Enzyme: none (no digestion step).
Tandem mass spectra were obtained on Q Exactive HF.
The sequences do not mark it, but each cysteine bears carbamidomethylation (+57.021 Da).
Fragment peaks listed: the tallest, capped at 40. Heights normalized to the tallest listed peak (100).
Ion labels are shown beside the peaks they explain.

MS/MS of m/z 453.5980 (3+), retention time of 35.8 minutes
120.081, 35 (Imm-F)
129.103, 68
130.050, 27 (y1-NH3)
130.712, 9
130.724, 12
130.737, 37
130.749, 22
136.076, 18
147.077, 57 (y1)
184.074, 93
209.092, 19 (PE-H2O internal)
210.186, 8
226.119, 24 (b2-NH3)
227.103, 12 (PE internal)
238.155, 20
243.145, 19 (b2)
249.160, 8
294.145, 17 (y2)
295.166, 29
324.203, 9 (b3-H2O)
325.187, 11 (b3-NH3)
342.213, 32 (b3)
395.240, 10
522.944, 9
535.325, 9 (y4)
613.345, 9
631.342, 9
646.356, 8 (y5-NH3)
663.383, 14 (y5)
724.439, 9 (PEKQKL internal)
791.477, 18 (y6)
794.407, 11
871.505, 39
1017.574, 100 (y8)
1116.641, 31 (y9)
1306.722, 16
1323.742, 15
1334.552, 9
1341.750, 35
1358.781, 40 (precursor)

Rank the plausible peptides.
1. NKVPEKQKLFQ (99%)

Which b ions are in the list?
b2 and b3.

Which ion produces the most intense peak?
The identity of the m/z 1017.574 peak is y8: the last 8 residues (PEKQKLFQ), charge 1+.

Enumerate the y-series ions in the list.
y1, y2, y4, y5, y6, y8 and y9.